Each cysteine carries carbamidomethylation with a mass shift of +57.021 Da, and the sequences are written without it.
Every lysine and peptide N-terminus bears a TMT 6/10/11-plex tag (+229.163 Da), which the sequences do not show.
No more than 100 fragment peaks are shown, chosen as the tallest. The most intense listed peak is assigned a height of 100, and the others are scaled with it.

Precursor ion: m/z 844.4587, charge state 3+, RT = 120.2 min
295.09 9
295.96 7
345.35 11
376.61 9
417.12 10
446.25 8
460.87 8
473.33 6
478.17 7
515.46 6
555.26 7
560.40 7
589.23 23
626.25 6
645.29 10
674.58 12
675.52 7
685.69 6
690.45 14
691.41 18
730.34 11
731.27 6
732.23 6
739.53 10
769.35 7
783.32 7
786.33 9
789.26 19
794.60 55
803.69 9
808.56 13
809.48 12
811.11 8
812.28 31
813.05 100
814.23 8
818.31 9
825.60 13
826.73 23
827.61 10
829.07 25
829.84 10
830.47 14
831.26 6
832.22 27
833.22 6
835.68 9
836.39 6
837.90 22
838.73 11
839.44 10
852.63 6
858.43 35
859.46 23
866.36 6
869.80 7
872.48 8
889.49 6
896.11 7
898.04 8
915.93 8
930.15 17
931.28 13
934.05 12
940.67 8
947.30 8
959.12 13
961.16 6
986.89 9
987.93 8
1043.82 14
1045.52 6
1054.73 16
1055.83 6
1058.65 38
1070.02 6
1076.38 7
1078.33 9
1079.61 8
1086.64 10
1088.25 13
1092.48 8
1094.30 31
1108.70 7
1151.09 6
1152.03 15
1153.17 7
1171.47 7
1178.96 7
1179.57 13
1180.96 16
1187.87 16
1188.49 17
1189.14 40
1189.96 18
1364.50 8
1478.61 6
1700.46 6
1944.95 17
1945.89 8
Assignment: DTNLGQPVIQQFEQDGRK, probability 99%
Modified residues: only the fixed ones; Formula: C104[13C]8H181N29[15N]2O35; Error: -0.1 ppm; Explained intensity: 28%; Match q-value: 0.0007; Observed mass: 2530.354 Da; Residues the ladder does not order: Q14-D15, G16-R17
Peak annotations:
b6+: 858.43
y17++: 1094.30
y5+: 832.22
y3+: 589.23
b6+ isotope: 859.46
y12++: 837.90
y11++: 789.26
y14++: 930.15
b8+: 1054.73
a6+: 830.47
y16++: 1043.82
b1+: 345.35
b5+: 730.34
y10++: 739.53
a4+: 645.29
b17++: 1078.33
b12++: 786.33
y3++: 295.09
y15++: 986.89
b2+: 446.25
y9+: 1364.50
y7+: 1108.70
b3+: 560.40
b5+ isotope: 731.27
y5+ isotope: 833.22
b8+ isotope: 1055.83

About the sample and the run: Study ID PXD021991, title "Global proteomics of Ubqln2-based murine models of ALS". Organisms in this study: Homo sapiens and Mus musculus. The sample: material: hippocampus; tmt channels: Ubqln2 knockout and wild type littermates mixed; method: TMT10-plex SPS-MS3, Orbitrap Fusion; fraction: 3. Digestion of the proteins employed trypsin. Fragmentation technique: CID. The fragment scans are low resolution (about ±0.5 m/z).